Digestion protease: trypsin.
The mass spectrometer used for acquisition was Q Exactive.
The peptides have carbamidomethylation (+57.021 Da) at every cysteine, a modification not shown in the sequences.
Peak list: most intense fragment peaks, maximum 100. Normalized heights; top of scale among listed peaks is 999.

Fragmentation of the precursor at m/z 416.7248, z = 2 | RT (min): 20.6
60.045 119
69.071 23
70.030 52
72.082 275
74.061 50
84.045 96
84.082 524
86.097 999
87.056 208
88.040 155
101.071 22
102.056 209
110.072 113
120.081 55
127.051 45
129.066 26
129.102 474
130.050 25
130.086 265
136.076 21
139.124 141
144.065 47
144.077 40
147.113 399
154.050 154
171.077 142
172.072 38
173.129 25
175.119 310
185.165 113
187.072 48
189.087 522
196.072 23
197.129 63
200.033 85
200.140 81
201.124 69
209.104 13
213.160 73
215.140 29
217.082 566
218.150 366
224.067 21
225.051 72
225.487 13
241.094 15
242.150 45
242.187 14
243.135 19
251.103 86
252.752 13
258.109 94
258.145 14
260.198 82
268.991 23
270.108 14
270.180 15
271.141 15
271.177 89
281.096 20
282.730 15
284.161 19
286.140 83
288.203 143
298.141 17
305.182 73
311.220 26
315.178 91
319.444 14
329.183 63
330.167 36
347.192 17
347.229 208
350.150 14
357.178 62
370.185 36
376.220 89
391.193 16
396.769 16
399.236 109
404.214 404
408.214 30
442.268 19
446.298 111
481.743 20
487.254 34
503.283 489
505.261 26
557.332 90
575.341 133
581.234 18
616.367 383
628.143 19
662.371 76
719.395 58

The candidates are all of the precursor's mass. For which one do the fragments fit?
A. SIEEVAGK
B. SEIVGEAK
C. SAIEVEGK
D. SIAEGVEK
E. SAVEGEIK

B: SEIVGEAK.

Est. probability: 0.99
Ions assigned: [(86.097, "L/I immonium"), (217.082, "b2"), (84.082, "K-NH3 immonium"), (189.087, "a2"), (503.283, "y5"), (129.102, "y1-H2O"), (404.214, "y4"), (147.113, "y1"), (616.367, "y6"), (218.150, "y2"), (72.082, "V immonium"), (130.086, "y1-NH3"), (102.056, "E immonium"), (60.045, "a1"), (185.165, "internal IV-CO"), (84.045, "E-H2O immonium"), (258.109, "internal GEA"), (286.140, "internal VGE"), (200.140, "y2-H2O"), (213.160, "internal IV"), (201.124, "y2-NH3"), (329.183, "y3-H2O"), (357.178, "internal VGEA"), (187.072, "internal GE"), (330.167, "b3"), (408.214, "prec-NH3^2"), (215.140, "internal EI-CO"), (243.135, "internal EI"), (347.192, "y3"), (270.180, "internal IVG")]